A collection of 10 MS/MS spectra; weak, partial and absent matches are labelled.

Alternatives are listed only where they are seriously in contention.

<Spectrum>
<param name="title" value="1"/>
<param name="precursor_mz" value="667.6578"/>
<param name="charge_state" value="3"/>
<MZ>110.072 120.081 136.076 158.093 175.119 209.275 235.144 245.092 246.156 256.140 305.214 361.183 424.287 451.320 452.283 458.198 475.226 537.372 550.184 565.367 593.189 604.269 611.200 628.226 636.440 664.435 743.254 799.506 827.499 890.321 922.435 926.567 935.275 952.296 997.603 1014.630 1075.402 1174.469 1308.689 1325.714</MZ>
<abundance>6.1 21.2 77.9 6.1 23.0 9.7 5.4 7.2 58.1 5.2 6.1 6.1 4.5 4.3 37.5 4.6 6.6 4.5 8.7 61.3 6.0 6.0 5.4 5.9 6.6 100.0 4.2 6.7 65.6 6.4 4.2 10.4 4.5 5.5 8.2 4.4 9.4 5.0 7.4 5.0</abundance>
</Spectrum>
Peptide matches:
1. (tmtpro)-FLVYVANFDENDAR, carrying an aluminium ion in place of three protons (+23.958 Da) at an undetermined site, probability 90%
Neutral mass: 1999.952 Da
Marked peaks:
mz,ion
175.119,y1
246.156,y2
361.183,y3
475.226,y4
604.269,y5
743.254,y6
890.321,y7
1075.402,y9
1174.469,y10
452.283,b1
565.367,b2
664.435,b3
827.499,b4
926.567,b5
997.603,b6
158.093,y1-NH3
458.198,y4-NH3
424.287,a1
537.372,a2
636.440,a3
799.506,a4
120.081,immonium F
136.076,immonium Y
305.214,whole tag

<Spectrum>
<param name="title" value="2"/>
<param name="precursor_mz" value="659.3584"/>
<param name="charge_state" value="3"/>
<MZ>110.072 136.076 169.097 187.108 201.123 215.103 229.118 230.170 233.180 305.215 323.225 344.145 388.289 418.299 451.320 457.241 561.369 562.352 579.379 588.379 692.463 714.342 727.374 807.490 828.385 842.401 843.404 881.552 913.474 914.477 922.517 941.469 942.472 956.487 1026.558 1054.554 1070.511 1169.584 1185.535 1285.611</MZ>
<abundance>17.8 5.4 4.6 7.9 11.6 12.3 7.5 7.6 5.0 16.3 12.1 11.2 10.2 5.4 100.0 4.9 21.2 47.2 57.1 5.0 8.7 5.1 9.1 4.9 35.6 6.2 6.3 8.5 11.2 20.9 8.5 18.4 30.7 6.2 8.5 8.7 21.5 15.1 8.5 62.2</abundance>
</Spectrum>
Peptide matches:
1. VDVERDNLLDDLQK(tmtpro), probability 99%
Neutral mass: 1975.053 Da
Order not shown by the fragments: V1-D2, V3-D6
Marked peaks:
mz,ion
451.320,y1
579.379,y2
692.463,y3
807.490,y4
922.517,y5
215.103,b2
714.342,b6
828.385,b7
941.469,b8
1054.554,b9
1169.584,b10
561.369,y2-H2O
562.352,y2-NH3
187.108,a2
913.474,a8
1026.558,a9
201.123,int(VE-CO)
229.118,int(VE)
344.145,int(DVE)
305.215,whole tag

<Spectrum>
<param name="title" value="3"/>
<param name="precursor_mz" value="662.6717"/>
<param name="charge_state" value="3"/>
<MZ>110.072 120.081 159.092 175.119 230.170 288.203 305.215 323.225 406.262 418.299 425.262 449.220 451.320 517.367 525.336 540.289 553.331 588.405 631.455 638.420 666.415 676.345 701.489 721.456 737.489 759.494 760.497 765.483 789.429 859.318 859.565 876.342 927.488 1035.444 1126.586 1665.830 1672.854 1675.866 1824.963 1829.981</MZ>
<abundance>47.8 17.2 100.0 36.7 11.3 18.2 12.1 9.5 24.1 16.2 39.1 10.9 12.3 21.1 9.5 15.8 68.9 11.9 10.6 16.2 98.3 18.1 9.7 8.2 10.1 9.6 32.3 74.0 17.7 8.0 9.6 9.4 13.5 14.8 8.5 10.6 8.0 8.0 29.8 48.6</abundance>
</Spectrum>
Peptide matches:
1. (tmtpro)-TFLVWVNEEDHLR and an aluminium ion in place of three protons (+23.958 Da), position not fixed by the fragments, probability 90%
Neutral mass: 1984.993 Da
Marked peaks:
mz,ion
175.119,y1
288.203,y2
425.262,y3
540.289,y4
1035.444,y8
406.262,b1
553.331,b2
666.415,b3
765.483,b4
525.336,a2
638.420,a3
737.489,a4
110.072,immonium H
120.081,immonium F
159.092,immonium W
305.215,whole tag

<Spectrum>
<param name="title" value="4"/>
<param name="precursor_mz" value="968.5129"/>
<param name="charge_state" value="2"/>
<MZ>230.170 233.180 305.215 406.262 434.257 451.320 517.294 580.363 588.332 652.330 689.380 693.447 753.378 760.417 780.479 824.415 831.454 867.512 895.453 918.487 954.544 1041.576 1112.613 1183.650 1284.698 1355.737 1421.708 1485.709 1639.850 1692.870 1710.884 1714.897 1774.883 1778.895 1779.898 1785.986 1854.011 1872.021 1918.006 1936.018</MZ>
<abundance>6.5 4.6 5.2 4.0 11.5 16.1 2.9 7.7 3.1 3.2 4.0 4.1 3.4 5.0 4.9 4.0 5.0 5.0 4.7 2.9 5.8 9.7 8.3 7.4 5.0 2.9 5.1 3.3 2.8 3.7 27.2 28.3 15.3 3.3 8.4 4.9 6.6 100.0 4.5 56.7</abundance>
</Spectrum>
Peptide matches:
1. (tmtpro)-EM(ox)ATAASSSSLEK(tmtpro), probability 99%
Neutral mass: 1935.011 Da
Termini: one end was not made by the enzyme
Order not shown by the fragments: none
Marked peaks:
mz,ion
451.320,y1
580.363,y2
693.447,y3
780.479,y4
867.512,y5
954.544,y6
1041.576,y7
1112.613,y8
1183.650,y9
1284.698,y10
1355.737,y11
434.257,b1
652.330,b3
753.378,b4
824.415,b5
895.453,b6
1485.709,b12
517.294,b2-CH4SO
588.332,b3-CH4SO
689.380,b4-CH4SO
760.417,b5-CH4SO
831.454,b6-CH4SO
918.487,b7-CH4SO
1421.708,b12-CH4SO
406.262,a1
1936.018,precursor
305.215,whole tag

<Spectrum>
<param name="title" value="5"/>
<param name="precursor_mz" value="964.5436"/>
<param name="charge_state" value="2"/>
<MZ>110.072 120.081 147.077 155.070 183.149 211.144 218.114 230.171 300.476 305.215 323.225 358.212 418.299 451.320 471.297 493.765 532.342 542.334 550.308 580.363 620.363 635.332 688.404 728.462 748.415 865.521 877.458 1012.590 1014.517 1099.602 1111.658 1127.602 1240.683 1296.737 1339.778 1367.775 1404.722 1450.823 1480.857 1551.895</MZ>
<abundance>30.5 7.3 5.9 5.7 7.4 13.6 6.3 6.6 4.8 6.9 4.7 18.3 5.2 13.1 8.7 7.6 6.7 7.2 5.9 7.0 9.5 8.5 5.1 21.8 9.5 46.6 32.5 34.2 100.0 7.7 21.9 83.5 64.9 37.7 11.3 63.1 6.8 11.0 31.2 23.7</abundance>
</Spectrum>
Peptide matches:
1. (tmtpro)-DNTIEHLLPLFLAQ, probability 99%
Neutral mass: 1927.073 Da
Termini: one end was not made by the enzyme
Order not shown by the fragments: D1-T3, P9-L10, F11-L12
Marked peaks:
mz,ion
147.077,y1
218.114,y2
688.404,y6
635.332,b3
748.415,b4
877.458,b5
1014.517,b6
1127.602,b7
1240.683,b8
1450.823,b10
1099.602,a7
183.149,int(LP-CO)
211.144,int(LP)
358.212,int(PLF)
471.297,int(LPLF)
542.334,int(PLFLA)
110.072,immonium H
120.081,immonium F
305.215,whole tag

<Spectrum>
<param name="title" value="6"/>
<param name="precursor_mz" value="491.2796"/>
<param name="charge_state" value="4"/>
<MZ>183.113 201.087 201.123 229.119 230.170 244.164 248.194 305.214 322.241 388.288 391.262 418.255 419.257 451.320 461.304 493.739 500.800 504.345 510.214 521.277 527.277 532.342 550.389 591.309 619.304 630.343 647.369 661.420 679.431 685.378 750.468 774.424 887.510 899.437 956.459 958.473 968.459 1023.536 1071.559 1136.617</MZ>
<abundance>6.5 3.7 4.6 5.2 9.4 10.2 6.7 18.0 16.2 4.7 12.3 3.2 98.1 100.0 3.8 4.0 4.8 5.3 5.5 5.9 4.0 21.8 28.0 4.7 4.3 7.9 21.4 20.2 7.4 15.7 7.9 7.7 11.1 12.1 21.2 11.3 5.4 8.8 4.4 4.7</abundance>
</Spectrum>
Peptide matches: unassigned
Neutral mass: 1961.089 Da

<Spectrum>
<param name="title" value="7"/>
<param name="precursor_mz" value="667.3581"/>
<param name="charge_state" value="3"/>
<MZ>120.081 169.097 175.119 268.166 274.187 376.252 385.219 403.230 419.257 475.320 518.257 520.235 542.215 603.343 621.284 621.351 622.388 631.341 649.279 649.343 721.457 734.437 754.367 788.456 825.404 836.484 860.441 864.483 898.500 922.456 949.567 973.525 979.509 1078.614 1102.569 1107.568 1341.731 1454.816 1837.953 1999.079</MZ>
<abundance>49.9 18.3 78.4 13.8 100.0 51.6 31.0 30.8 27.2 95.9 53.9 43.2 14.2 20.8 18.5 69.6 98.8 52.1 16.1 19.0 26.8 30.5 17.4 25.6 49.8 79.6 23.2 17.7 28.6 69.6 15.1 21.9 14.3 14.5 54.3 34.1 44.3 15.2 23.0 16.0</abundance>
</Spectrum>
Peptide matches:
1. (tmtpro)-AVFVDLEPAVIDEVR + an aluminium ion in place of three protons (+23.958 Da) (site open), probability 90%
Neutral mass: 1999.052 Da
Marked peaks:
mz,ion
175.119,y1
274.187,y2
403.230,y3
518.257,y4
631.341,y5
898.500,y8
376.252,b1
475.320,b2
622.388,b3
721.457,b4
836.484,b5
949.567,b6
1102.569,b7
385.219,y3-H2O
754.367,y13-H2O^2
169.097,int(PA)
268.166,int(PAV)
120.081,immonium F

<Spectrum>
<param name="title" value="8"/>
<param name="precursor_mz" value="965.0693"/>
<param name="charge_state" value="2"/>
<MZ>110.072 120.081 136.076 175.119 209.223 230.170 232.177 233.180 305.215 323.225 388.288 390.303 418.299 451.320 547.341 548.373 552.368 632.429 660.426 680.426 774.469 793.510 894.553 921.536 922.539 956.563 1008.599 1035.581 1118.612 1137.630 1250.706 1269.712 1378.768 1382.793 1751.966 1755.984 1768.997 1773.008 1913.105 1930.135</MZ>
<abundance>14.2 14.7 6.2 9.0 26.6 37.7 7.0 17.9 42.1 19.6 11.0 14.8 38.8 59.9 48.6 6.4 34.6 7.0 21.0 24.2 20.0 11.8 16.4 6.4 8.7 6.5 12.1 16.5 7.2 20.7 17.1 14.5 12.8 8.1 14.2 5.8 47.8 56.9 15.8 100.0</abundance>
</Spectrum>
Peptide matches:
1. (tmtpro)-LEINFNTLQTK(tmtpro), probability 99%
Neutral mass: 1928.124 Da
Termini: one end was not made by the enzyme
Order not shown by the fragments: none
Marked peaks:
mz,ion
451.320,y1
552.368,y2
680.426,y3
793.510,y4
894.553,y5
1008.599,y6
1269.712,y8
1382.793,y9
418.299,b1
547.341,b2
660.426,b3
774.469,b4
921.536,b5
1035.581,b6
1118.612,b7-H2O
390.303,a1
632.429,a3
956.563,precursor-NH3^2
120.081,immonium F
305.215,whole tag

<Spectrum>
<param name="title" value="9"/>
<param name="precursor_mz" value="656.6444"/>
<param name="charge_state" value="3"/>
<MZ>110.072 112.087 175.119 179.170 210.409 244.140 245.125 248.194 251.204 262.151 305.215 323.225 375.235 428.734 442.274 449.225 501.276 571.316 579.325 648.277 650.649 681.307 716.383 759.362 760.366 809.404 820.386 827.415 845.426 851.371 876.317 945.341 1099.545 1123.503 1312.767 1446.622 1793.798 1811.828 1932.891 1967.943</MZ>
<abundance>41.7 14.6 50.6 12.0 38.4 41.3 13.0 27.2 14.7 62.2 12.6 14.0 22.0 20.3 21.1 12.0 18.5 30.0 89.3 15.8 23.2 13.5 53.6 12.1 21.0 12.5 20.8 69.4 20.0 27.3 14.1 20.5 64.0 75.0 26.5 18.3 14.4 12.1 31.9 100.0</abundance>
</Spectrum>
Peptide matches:
1. (tmtpro)-HEERQDEHGFISR with an aluminium ion in place of three protons (+23.958 Da); the site is not settled, probability 90%
Neutral mass: 1966.911 Da
Marked peaks:
mz,ion
175.119,y1
262.151,y2
375.235,y3
579.325,y5
716.383,y6
845.426,y7
442.274,b1
571.316,b2
428.734,b4^2
1123.503,b6
1446.622,b9
1793.798,b12
244.140,y2-H2O
245.125,y2-NH3
827.415,y7-H2O
110.072,immonium H
112.087,immonium R-NH3
305.215,whole tag

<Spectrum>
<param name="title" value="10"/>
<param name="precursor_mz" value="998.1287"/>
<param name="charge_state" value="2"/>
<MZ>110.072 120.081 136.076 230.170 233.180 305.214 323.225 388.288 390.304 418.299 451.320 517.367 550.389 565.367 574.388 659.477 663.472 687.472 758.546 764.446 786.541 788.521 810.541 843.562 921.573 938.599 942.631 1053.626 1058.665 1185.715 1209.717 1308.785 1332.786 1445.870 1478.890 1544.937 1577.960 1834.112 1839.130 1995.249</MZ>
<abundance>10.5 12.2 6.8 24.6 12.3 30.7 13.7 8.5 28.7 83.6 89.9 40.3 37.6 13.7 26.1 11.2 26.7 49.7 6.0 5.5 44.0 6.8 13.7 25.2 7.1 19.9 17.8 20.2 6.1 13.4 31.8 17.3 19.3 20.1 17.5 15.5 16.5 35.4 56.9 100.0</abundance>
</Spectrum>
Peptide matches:
1. (tmtpro)-IVGLVGVDQFLVK(tmtpro), probability 99%
Neutral mass: 1994.243 Da
Termini: one end was not made by the enzyme
Order not shown by the fragments: none
Marked peaks:
mz,ion
451.320,y1
550.389,y2
663.472,y3
810.541,y4
938.599,y5
1053.626,y6
1209.717,y8
1308.785,y9
1478.890,y11
1577.960,y12
418.299,b1
517.367,b2
574.388,b3
687.472,b4
786.541,b5
843.562,b6
942.631,b7
1185.715,b9
1332.786,b10
1445.870,b11
1544.937,b12
921.573,y5-NH3
390.304,a1
659.477,a4
758.546,a5
1995.249,precursor
120.081,immonium F
305.214,whole tag

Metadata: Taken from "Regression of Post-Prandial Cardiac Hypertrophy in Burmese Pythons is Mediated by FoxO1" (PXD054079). Origin (species): Python bivittatus. Cleaved with trypsin. MS instrument: Q Exactive HF-X. Where isotope peaks gave a fragment's charge, it was converted to its singly charged m/z.